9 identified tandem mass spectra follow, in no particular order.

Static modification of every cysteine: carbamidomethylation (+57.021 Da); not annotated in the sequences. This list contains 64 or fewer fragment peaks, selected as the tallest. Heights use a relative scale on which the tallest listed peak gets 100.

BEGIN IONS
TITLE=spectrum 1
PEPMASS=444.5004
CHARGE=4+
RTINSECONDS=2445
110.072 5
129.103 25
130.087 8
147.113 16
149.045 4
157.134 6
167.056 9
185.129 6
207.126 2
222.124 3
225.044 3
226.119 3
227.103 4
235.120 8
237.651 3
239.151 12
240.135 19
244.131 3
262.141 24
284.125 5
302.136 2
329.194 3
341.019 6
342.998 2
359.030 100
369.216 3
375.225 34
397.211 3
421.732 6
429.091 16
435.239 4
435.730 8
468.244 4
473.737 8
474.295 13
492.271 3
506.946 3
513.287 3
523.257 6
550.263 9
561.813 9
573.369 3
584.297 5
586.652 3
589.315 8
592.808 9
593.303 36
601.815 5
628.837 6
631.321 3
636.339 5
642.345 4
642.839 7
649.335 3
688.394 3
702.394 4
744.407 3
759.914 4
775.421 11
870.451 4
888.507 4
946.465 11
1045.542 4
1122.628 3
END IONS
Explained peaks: b11-17^2+ = 593.303, y3 = 375.225, y1-18 = 129.103, y2 = 262.141, b2-17 = 240.135, y1 = 147.113, y4 = 474.295, b2-18 = 239.151, y7 = 775.421, y10^2+ = 561.813, b11-18^2+ = 592.808, internal PHISD = 550.263, y1-17 = 130.087, internal PH = 235.120, b8-17^2+ = 435.730, b12-17^2+ = 642.839, b5-17 = 523.257, b6-17 = 636.339, b11^2+ = 601.815, imm. H = 110.072, internal PEG = 284.125, y8 = 888.507, b12-18^2+ = 642.345, b8-17 = 870.451, b8-18^2+ = 435.239, y14^2+ = 759.914, internal PE = 227.103, y4^2+ = 237.651, y10 = 1122.628, internal PEGL = 397.211, internal PEGLPH = 631.321, y6 = 688.394, b9-17^2+ = 492.271, y14^3+ = 506.946, y9^2+ = 513.287, internal PHISDV = 649.335, y2-18 = 244.131, internal SDV = 302.136, internal PH-28 = 207.126
Assignment: QKPEGLPHISDVVLDK
Match confidence: secure

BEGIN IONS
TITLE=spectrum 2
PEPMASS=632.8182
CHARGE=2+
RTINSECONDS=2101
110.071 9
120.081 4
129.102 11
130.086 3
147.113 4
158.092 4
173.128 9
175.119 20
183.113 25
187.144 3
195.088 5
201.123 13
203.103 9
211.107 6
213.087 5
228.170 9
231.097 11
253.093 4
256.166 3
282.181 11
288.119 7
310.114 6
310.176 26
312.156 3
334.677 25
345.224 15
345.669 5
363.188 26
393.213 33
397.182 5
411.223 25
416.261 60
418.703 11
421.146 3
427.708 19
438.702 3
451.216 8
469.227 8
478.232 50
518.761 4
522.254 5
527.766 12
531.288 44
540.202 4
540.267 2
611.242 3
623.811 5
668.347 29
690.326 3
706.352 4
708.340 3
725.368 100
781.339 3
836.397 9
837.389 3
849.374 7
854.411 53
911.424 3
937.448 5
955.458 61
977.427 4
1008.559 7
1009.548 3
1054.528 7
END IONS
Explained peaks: y7 = 725.368, y9 = 955.458, y4 = 416.261, y8 = 854.411, y9^2+ = 478.232, y5 = 531.288, b4-18 = 393.213, y6 = 668.347, b3 = 310.176, y7^2+ = 363.188, a2 = 183.113, b4 = 411.223, y6^2+ = 334.677, y1 = 175.119, y8^2+ = 427.708, y3 = 345.224, internal VT = 201.123, y10^2+ = 527.766, a3 = 282.181, y8-18^2+ = 418.703, internal TE = 231.097, y8-18 = 836.397, internal VT-28 = 173.128, internal TE-28 = 203.103, imm. H = 110.071, y9-18^2+ = 469.227, b8 = 849.374, internal TEG = 288.119, y10 = 1054.528, internal GHD = 310.114, b2 = 211.107, internal GH = 195.088, y9-18 = 937.448, internal TE-18 = 213.087, b5-18 = 522.254, precursor-18^2+ = 623.811, b10 = 977.427, y10-18^2+ = 518.761, y1-17 = 158.092, internal HD = 253.093, y8-17 = 837.389, y7-17 = 708.340, b5 = 540.267
Assignment: (-17.03)-QVVTEGHDAGLR
Match confidence: secure

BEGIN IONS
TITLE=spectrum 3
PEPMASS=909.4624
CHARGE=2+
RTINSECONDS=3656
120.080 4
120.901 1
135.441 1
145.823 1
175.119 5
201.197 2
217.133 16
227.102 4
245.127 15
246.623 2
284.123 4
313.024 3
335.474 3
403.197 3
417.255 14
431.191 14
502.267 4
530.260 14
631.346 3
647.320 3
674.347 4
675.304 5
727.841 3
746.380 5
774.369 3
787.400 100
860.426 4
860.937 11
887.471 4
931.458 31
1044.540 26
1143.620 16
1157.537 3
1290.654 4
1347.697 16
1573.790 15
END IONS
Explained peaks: y14^2+ = 787.400, y8 = 931.458, y9 = 1044.540, a2 = 217.133, y10 = 1143.620, y12 = 1347.697, y14 = 1573.790, b2 = 245.127, internal FPEG = 431.191, y3 = 417.255, internal PEGFV = 530.260, y15^2+ = 860.937, b6 = 675.304, y1 = 175.119, y6 = 746.380, internal PE = 227.102, y7 = 860.426, b8 = 887.471, imm. F = 120.080, y12^2+ = 674.347, internal PEG = 284.123, b7 = 774.369, y5 = 631.346, a6 = 647.320
Assignment: PFPEGFVIANDVDNKR
Match confidence: secure

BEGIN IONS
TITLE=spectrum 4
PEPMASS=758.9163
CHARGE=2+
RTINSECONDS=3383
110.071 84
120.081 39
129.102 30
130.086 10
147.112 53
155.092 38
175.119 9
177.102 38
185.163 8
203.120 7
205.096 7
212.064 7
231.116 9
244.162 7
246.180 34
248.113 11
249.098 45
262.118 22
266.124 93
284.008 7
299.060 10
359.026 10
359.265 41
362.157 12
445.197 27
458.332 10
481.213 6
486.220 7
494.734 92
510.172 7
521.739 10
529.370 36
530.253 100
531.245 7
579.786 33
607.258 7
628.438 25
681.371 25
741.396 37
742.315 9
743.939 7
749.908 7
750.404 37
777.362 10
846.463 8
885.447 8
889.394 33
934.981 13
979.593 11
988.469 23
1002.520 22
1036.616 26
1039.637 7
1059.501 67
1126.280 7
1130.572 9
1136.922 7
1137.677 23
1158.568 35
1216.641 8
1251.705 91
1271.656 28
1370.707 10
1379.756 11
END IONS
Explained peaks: b10^2+ = 530.253, b2 = 266.124, b9^2+ = 494.734, y12 = 1251.705, imm. H = 110.071, b10 = 1059.501, y1 = 147.112, b2-17 = 249.098, y3 = 359.265, imm. F = 120.081, internal GF-28 = 177.102, precursor-17^2+ = 750.404, y5 = 529.370, b11 = 1158.568, y2 = 246.180, b8 = 889.394, b11^2+ = 579.786, y1-18 = 129.102, b12 = 1271.656, b8^2+ = 445.197, y10 = 1036.616, y6 = 628.438, b9 = 988.469, internal GGF = 262.118, b3-18 = 362.157, y9 = 979.593, b2-18 = 248.113, y13 = 1379.756, b13 = 1370.707, b10-17^2+ = 521.739, y1-17 = 130.086, y4 = 458.332, b7 = 742.315, a11 = 1130.572, precursor-18^2+ = 749.908, internal GF = 205.096, b9-17^2+ = 486.220, b4 = 481.213
Assignment: HQNTGGFFVAVLVK
Match confidence: secure

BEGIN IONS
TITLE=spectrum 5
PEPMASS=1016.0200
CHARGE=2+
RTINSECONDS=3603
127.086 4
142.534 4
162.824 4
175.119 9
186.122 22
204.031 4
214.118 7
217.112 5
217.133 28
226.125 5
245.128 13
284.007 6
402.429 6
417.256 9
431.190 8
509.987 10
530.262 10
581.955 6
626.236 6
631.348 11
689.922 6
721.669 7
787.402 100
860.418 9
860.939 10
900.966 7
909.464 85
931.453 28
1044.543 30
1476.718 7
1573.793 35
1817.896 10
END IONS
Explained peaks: y14^2+ = 787.402, y16^2+ = 909.464, y14 = 1573.793, y9 = 1044.543, internal PF-28 = 217.133, y8 = 931.453, a2 = 186.122, internal PF = 245.128, y5 = 631.348, internal PEGFV = 530.262, y15^2+ = 860.939, y16 = 1817.896, y3 = 417.256, y7 = 860.418, y1 = 175.119, internal FPEG = 431.190, y13 = 1476.718, b2 = 214.118, y16-17^2+ = 900.966
Assignment: NVPFPEGFVIANDVDNKR
Match confidence: secure

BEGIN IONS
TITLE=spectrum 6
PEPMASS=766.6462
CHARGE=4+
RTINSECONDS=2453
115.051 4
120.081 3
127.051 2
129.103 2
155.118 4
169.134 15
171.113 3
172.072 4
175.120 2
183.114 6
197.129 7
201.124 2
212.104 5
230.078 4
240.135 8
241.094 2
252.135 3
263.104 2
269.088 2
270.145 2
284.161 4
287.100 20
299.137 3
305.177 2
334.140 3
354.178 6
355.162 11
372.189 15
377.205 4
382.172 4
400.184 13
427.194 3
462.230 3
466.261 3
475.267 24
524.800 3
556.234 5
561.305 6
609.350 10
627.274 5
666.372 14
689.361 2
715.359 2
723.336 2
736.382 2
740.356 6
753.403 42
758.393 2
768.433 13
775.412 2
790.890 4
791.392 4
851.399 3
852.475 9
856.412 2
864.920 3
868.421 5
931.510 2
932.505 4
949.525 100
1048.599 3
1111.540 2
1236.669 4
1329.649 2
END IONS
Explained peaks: y9 = 949.525, y7 = 753.403, y9^2+ = 475.267, internal VP-28 = 169.134, y6 = 666.372, y5 = 609.350, y8 = 852.475, internal VP = 197.129, internal TV-18 = 183.114, y7^2+ = 377.205, internal PVS = 284.161, y12 = 1236.669, y9-17 = 932.505, imm. F = 120.081, y10 = 1048.599, internal VA = 171.113, y10^2+ = 524.800, y9-18^2+ = 466.261, internal DFA = 334.140, b15-17^2+ = 856.412, internal TV = 201.124, y9-18 = 931.510, y1 = 175.120, y7-17 = 736.382, y5^2+ = 305.177, b12-18^2+ = 689.361, internal DF = 263.104
Assignment: (+42.01)-HRGAEIVADTFRDFAVSTVPVSGPSHLR
Match confidence: probable

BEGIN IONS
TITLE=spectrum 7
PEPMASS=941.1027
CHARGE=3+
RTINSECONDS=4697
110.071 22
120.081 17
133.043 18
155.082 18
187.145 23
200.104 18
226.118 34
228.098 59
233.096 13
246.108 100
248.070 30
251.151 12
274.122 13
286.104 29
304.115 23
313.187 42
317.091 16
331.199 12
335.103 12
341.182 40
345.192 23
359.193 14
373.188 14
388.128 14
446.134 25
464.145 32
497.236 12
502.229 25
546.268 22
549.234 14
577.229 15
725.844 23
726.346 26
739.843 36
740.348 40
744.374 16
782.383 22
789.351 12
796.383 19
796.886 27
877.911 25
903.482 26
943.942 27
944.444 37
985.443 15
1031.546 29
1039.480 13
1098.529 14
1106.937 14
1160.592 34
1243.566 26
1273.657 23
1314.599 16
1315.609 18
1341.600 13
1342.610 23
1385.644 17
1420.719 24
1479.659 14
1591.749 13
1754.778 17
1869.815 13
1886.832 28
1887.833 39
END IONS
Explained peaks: b3 = 246.108, b3-18 = 228.098, b4-18 = 341.182, y17^2+ isotope = 944.444, internal PGA = 226.118, internal CSSE = 464.145, internal SSE-18 = 286.104, y17^2+ = 943.942, y10 = 1243.566, internal PGAFE = 502.229, internal SSE = 304.115, y4 = 546.268, imm. H = 110.071, y11 isotope = 1315.609, internal AAG = 200.104, imm. C(cam) = 133.043, y12 = 1385.644, imm. F = 120.081, y11 = 1314.599, internal CSS-18 = 317.091, internal PGAF = 373.188, b4 = 359.193, y8 = 1039.480, internal CSS = 335.103, y6 = 789.351, a4 = 331.199
Assignment: SGTICSSELPGAFEAAGFHLNEHLYN
Match confidence: probable

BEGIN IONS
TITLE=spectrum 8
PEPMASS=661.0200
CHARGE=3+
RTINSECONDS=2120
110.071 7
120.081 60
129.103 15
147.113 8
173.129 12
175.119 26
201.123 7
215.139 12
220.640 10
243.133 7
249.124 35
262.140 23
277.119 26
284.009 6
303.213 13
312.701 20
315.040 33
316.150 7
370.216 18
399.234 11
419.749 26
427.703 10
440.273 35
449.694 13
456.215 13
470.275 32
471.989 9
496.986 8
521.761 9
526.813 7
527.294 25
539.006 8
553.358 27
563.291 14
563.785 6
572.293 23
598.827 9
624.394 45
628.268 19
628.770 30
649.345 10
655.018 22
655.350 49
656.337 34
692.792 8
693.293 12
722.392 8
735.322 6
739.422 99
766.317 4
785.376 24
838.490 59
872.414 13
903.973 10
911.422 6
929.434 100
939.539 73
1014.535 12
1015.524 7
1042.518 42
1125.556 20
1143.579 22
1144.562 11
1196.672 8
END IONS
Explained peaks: b8 = 929.434, y7 = 739.422, y9 = 939.539, y8 = 838.490, precursor-17^3+ = 655.350, y6 = 624.394, b9 = 1042.518, y4 = 440.273, b5 = 656.337, y9^2+ = 470.275, y5 = 553.358, y8^2+ = 419.749, b4 = 527.294, b6 = 785.376, b10^2+ = 572.293, b10 = 1143.579, precursor-18^3+ = 655.018, y6^2+ = 312.701, b10-18 = 1125.556, y7^2+ = 370.216, b10-18^2+ = 563.291, b8-18^2+ = 456.215, b7 = 872.414, a9 = 1014.535, internal LT = 215.139, internal TV-28 = 173.129, b3 = 399.234, b16^2+ = 903.973, y4^2+ = 220.640, b7-18^2+ = 427.703, b9^2+ = 521.761, y12^2+ = 598.827, y12 = 1196.672, y7-17 = 722.392, internal TVD = 316.150, imm. H = 110.071, y10^2+ = 526.813, internal TV = 201.123, internal EL = 243.133, b8-18 = 911.422, b10-17^2+ = 563.785
Assignment: RELQEESGLTVDALHKVG
Match confidence: secure

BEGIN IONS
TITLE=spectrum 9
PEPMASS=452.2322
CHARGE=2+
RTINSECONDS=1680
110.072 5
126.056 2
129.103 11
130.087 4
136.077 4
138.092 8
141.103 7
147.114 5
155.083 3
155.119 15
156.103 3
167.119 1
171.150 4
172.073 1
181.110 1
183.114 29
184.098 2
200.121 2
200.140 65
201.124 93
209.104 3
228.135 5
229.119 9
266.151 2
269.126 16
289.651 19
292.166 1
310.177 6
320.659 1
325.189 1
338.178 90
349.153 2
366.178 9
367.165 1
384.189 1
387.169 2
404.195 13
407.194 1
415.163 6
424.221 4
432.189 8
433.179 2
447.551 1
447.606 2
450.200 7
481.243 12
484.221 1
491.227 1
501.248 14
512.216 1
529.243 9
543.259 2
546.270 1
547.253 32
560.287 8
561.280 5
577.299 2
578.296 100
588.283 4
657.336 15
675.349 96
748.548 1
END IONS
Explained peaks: y5 = 578.296, y6 = 675.349, a2 = 201.124, y6^2+ = 338.178, y5^2+ = 289.651, internal PGN = 269.126, y4 = 481.243, y1-18 = 129.103, internal PPGN = 366.178, internal PPGNY = 529.243, b2 = 229.119, internal PGNY = 432.189, y2 = 310.177, y1 = 147.114, imm. Y = 136.077, y3 = 424.221, y1-17 = 130.087, internal PG = 155.083, y3-17 = 407.194, internal GN = 172.073, y2-18 = 292.166
Assignment: N(+0.98)LPPGNYK
Match confidence: secure

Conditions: Taxonomy: Homo sapiens. The peptide ions were fragmented by HCD.